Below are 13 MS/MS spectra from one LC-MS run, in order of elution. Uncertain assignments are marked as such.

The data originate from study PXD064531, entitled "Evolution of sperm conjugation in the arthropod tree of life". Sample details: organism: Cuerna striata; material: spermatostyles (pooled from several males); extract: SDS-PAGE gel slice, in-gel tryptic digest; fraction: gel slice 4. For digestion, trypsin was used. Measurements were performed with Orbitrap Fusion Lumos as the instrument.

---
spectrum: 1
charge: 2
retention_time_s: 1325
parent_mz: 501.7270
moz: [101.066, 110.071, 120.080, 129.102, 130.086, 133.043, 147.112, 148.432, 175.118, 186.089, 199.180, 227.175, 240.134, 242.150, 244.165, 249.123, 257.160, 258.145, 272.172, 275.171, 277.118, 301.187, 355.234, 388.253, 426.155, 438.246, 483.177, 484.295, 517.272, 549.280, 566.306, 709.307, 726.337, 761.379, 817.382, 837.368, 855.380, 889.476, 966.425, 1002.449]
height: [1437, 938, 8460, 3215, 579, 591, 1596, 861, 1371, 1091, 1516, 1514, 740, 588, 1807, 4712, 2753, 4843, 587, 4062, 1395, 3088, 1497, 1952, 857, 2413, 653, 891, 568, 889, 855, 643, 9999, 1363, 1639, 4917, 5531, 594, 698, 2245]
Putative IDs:
#1 FEC[+57.0215]QHGPK (0.99)
Neutral mass: 1001.439 Da
Assignments:
mz,ion
147.112,y1
244.165,y2
301.187,y3
438.246,y4
566.306,y5
726.337,y6
855.380,y7
277.118,b2
129.102,y1-18
130.086,y1-17
549.280,y5-17
709.307,y6-17
837.368,y7-18
249.123,a2
1002.449,prec
426.155,int(C[+57.0215]QH)
483.177,int(C[+57.0215]QHG)
110.071,immonium H
120.080,immonium F
133.043,immonium C(cam)

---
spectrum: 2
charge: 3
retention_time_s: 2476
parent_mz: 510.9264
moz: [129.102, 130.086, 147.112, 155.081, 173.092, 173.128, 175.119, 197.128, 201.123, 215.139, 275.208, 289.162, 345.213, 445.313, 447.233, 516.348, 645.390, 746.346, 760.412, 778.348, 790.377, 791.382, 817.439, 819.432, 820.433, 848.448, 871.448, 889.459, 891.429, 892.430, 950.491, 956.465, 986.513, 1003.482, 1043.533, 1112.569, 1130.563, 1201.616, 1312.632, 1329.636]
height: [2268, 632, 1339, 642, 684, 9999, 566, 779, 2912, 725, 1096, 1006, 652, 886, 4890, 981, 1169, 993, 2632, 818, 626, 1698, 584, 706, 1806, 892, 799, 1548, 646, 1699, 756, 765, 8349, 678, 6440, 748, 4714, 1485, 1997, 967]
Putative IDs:
#1 SLEASGPEDEAGIKK (0.99)
Neutral mass: 1529.757 Da
Assignments:
mz,ion
147.112,y1
275.208,y2
445.313,y4
516.348,y5
645.390,y6
760.412,y7
889.459,y8
986.513,y9
1043.533,y10
1130.563,y11
201.123,b2
129.102,y1-18
130.086,y1-17
871.448,y8-18
1312.632,y13-18
173.128,a2
155.081,int(GP)

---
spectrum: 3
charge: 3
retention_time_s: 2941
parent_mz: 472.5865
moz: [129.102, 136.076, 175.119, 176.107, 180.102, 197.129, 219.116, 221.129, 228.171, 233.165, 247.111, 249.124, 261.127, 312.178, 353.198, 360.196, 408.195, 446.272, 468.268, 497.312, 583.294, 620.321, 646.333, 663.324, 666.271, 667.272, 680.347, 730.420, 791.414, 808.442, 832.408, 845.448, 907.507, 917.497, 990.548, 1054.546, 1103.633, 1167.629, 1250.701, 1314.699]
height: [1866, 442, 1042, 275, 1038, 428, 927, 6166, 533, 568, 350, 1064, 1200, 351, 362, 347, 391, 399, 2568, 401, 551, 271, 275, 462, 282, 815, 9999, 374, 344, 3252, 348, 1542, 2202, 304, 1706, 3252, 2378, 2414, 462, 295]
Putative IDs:
#1 TFIM[+15.9949]VKPDGVHR (0.99)
Neutral mass: 1414.738 Da
Assignments:
mz,ion
175.119,y1
312.178,y2
468.268,y4
583.294,y5
680.347,y6
808.442,y7
907.507,y8
1054.546,y9
1167.629,y10
1314.699,y11
249.124,b2
663.324,y6-17
791.414,y7-17
990.548,y9-64
1103.633,y10-64
1250.701,y11-64
360.196,b6-17^2
221.129,a2
219.116,int(M[+15.9949]V-28)
228.171,int(VK)
247.111,int(M[+15.9949]V)
261.127,int(IM[+15.9949])
408.195,int(FIM[+15.9949])

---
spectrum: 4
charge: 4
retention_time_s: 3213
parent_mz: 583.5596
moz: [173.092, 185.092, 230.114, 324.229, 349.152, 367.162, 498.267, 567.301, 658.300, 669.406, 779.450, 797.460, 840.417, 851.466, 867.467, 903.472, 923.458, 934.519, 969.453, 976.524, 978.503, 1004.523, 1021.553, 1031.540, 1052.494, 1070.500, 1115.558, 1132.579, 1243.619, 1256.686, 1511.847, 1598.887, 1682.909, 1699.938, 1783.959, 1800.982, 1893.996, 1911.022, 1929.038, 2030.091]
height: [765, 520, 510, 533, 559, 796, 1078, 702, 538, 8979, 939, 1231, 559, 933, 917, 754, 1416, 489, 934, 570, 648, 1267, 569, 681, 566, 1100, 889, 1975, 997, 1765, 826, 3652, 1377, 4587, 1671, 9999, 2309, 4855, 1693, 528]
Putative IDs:
#1 EATTQTTSVRPPGAHQPNLLGR (0.90)
Neutral mass: 2330.209 Da
Assignments:
mz,ion
669.406,y6
797.460,y7
934.519,y8
1256.686,y12
1511.847,y14
1598.887,y15
1699.938,y16
1800.982,y17
1929.038,y18
2030.091,y19
1682.909,y16-17
1783.959,y17-17
1911.022,y18-18
173.092,a2
230.114,int(TQ)

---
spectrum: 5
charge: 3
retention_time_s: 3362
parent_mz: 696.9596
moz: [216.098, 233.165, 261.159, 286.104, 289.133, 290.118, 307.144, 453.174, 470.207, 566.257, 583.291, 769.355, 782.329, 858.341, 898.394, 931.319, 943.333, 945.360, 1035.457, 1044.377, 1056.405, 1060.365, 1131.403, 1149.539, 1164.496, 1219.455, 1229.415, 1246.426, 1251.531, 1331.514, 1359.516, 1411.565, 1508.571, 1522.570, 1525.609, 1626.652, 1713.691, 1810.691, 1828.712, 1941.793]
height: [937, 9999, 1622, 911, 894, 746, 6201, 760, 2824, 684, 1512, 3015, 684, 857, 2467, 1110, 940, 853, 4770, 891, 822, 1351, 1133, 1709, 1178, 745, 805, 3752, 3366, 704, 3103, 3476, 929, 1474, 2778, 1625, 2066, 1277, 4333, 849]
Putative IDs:
#1 FLDSTNC[+57.0215]SEHEGELYC[+57.0215]K (0.99)
Neutral mass: 2087.857 Da
Assignments:
mz,ion
307.144,y2
470.207,y3
583.291,y4
769.355,y6
898.394,y7
1035.457,y8
1164.496,y9
1251.531,y10
1411.565,y11
1525.609,y12
1626.652,y13
1713.691,y14
1828.712,y15
1941.793,y16
261.159,b2
289.133,y2-18
290.118,y2-17
1508.571,y12-17
1810.691,y15-18
1359.516,b12-18
233.165,a2
216.098,int(TN)
453.174,int(EHEG)

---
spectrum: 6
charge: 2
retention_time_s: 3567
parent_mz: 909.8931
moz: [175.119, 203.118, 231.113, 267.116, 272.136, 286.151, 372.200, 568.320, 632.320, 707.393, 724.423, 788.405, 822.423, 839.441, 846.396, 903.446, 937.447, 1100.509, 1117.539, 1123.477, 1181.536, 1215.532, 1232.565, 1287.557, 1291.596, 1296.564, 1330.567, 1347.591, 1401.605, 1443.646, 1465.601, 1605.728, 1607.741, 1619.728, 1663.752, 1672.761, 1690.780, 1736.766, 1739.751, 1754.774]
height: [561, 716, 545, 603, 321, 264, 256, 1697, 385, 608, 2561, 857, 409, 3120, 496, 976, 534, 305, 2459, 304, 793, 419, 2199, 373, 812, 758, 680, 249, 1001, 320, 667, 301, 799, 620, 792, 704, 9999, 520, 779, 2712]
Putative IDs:
#1 M[+15.9949]FLDDYDDRPVM[+15.9949]NR (0.90)
Neutral mass: 1817.772 Da
Assignments:
mz,ion
175.119,y1
632.320,y5
903.446,y7
1181.536,y9
1296.564,y10
272.136,y2-17
372.200,y3-64
568.320,y5-64
724.423,y6-64
1117.539,y9-64
1232.565,y10-64
1347.591,y11-64
1607.741,y13-64
231.113,b2-64
267.116,a2

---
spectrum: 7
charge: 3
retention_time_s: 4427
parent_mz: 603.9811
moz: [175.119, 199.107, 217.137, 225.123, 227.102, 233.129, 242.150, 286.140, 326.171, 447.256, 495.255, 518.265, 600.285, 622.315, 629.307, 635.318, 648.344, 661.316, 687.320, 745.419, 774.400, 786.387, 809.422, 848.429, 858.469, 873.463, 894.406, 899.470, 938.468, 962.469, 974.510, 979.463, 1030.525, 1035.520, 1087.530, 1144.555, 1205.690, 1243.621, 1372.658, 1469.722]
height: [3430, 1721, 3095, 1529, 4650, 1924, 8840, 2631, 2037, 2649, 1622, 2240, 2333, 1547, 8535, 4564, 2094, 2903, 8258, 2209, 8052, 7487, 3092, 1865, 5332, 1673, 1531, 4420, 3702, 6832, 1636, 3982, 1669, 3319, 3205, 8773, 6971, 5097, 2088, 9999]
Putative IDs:
#1 LQVPEVGGMIVSSSNHR (0.99)
Neutral mass: 1808.921 Da
Assignments:
mz,ion
175.119,y1
600.285,y5
687.320,y6
786.387,y7
899.470,y8
1087.530,y10
1144.555,y11
1243.621,y12
622.315,y12^2
1372.658,y13
1469.722,y14
242.150,b2
225.123,b2-17
199.107,int(PE-28)
227.102,int(PE)
286.140,int(EVG)
326.171,int(VPE)

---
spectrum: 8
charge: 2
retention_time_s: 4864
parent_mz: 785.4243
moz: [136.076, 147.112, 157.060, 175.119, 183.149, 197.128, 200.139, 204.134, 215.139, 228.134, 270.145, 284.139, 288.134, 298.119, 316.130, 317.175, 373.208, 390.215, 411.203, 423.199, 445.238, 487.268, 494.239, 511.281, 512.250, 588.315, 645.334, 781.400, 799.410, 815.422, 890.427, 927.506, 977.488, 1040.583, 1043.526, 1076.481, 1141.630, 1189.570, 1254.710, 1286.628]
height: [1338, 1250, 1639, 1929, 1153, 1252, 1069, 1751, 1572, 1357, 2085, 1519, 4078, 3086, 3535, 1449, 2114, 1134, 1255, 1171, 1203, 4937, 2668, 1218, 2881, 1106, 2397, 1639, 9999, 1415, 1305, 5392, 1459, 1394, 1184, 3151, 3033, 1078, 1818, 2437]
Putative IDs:
#1 EWLTIKPNTPWGK (0.99)
Neutral mass: 1568.834 Da
Assignments:
mz,ion
147.112,y1
204.134,y2
390.215,y3
487.268,y4
588.315,y5
799.410,y7
927.506,y8
1040.583,y9
1141.630,y10
1254.710,y11
316.130,b2
781.400,y7-18
298.119,b2-18
411.203,b3-18
512.250,b4-18
288.134,a2
197.128,int(LT-18)
215.139,int(LT)
284.139,int(PW)

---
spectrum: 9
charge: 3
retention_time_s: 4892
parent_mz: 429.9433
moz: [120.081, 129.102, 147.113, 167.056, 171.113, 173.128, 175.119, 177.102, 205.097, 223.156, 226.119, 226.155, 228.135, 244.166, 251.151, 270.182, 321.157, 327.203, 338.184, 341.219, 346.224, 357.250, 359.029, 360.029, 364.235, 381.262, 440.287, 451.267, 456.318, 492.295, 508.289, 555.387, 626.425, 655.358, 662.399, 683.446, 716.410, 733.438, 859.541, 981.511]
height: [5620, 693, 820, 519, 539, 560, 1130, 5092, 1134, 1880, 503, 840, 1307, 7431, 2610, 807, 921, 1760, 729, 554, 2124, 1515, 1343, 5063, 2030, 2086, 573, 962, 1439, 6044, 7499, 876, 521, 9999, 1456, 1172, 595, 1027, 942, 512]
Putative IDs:
#1 HILQLGAVVIPK (0.99)
Neutral mass: 1286.808 Da
Assignments:
mz,ion
147.113,y1
244.166,y2
357.250,y3
456.318,y4
555.387,y5
626.425,y6
683.446,y7
251.151,b2
364.235,b3
492.295,b4
662.399,b6
733.438,b7
129.102,y1-18
226.155,y2-18
346.224,b3-18
716.410,b7-17
223.156,a2
228.135,int(GAV)
270.182,int(AVV)
327.203,int(GAVV)
341.219,int(LGAV)

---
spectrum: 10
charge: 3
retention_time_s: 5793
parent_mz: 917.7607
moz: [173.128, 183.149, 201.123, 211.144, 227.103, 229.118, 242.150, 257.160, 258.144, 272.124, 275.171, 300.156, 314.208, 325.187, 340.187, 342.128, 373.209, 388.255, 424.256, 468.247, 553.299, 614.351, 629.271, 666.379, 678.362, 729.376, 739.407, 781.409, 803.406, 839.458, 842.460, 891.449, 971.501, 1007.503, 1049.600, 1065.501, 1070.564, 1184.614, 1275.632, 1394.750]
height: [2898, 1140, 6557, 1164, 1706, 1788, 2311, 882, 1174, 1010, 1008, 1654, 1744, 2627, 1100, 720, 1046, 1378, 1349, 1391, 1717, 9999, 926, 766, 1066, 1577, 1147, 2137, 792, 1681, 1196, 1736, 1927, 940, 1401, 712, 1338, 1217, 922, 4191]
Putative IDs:
#1 DLAVM[+15.9949]LDMLDEQNKDNPDTAMTVR (0.35)
#2 DLAVMLDM[+15.9949]LDEQNKDNPDTAMTVR (0.20)
Too few site-determining ions to place the modification firmly.
Neutral mass: 2750.260 Da
Assignments (best match):
mz,ion
678.362,y6
229.118,b2
300.156,b3
257.160,y2-17
201.123,a2

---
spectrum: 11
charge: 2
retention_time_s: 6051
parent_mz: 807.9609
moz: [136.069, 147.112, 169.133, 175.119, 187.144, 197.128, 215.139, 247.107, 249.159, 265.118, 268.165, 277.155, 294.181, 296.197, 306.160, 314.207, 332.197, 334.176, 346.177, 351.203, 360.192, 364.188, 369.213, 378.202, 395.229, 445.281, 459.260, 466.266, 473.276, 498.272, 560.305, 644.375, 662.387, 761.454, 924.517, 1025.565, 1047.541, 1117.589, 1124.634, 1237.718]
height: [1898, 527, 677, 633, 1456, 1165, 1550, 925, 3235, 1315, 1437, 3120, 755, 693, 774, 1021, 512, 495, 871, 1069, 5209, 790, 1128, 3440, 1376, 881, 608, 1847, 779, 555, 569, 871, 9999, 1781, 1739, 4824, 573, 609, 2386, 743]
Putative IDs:
#1 LYTLVTYVPVATFK (0.99)
Neutral mass: 1613.907 Da
Assignments:
mz,ion
147.112,y1
294.181,y2
395.229,y3
466.266,y4
662.387,y6
761.454,y7
924.517,y8
1025.565,y9
1124.634,y10
1237.718,y11
277.155,b2
378.202,b3
644.375,y6-18
360.192,b3-18
473.276,b4-18
249.159,a2
169.133,int(VP-28)
187.144,int(TL-28)
197.128,int(VP)
215.139,int(TL)
247.107,int(YT-18)
265.118,int(YT)
268.165,int(PVA)
296.197,int(VPV)
314.207,int(TLV)
346.177,int(VTY-18)
364.188,int(VTY)
369.213,int(PVAT)
459.260,int(YVPV)

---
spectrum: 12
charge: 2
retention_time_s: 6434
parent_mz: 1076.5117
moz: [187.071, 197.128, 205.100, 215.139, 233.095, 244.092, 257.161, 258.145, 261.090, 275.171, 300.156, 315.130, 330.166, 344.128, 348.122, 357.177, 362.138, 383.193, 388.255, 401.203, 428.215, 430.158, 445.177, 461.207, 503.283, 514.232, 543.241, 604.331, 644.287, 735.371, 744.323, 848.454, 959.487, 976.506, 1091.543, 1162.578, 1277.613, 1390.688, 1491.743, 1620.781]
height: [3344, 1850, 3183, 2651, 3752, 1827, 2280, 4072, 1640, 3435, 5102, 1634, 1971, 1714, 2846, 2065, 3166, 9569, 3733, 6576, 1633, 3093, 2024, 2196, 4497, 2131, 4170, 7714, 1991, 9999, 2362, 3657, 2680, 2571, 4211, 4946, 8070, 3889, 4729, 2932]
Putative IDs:
#1 DAITMETLDADQIMTDIQK (0.99)
Neutral mass: 2151.009 Da
Assignments:
mz,ion
275.171,y2
388.255,y3
503.283,y4
604.331,y5
735.371,y6
848.454,y7
976.506,y8
1091.543,y9
1162.578,y10
1277.613,y11
1390.688,y12
1491.743,y13
1620.781,y14
187.071,b2
300.156,b3
401.203,b4
257.161,y2-18
258.145,y2-17
959.487,y8-17
383.193,b4-18
514.232,b5-18
744.323,b7-18
197.128,int(IT-18)
205.100,int(TM-28)
215.139,int(IT)
233.095,int(TM)
244.092,int(DQ)
261.090,int(ME)
315.130,int(ADQ)
330.166,int(TLD)
344.128,int(TME-18)
348.122,int(MTD)
357.177,int(DQI)
362.138,int(TME)
428.215,int(ADQI)
430.158,int(DADQ)
461.207,int(IMTD)

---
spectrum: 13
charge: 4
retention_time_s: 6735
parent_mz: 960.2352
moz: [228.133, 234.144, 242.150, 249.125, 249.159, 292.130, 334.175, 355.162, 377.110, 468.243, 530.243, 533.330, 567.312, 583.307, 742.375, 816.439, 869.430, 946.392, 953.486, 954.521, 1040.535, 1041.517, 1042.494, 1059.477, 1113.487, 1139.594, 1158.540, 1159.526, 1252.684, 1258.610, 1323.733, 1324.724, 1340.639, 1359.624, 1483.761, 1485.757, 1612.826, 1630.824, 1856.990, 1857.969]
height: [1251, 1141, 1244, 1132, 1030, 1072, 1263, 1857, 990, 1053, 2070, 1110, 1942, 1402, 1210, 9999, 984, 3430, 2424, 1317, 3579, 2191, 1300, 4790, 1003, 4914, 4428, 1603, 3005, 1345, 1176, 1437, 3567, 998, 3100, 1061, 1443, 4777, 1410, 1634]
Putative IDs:
#1 SEC[+57.0215]SKPEQLVVTFAAGYIAGVFC[+57.0215]AIVSHPADTVVSK (0.90)
Neutral mass: 3836.912 Da
Assignments:
mz,ion
234.144,y2
533.330,y5
816.439,y8
953.486,y9
1040.535,y10
1139.594,y11
1252.684,y12
1323.733,y13
1483.761,y14
742.375,y14^2
1630.824,y15
1857.969,y18
377.110,b3
946.392,b8
1059.477,b9
530.243,b9^2
1158.540,b10
468.243,y9-18^2
1612.826,y15-18
1340.639,b12-18
228.133,int(AGV)
242.150,int(QL)
249.125,int(TF)
292.130,int(AGY)
334.175,int(GYI)
355.162,int(PEQ)
567.312,int(PEQLV)
583.307,int(PADTVV)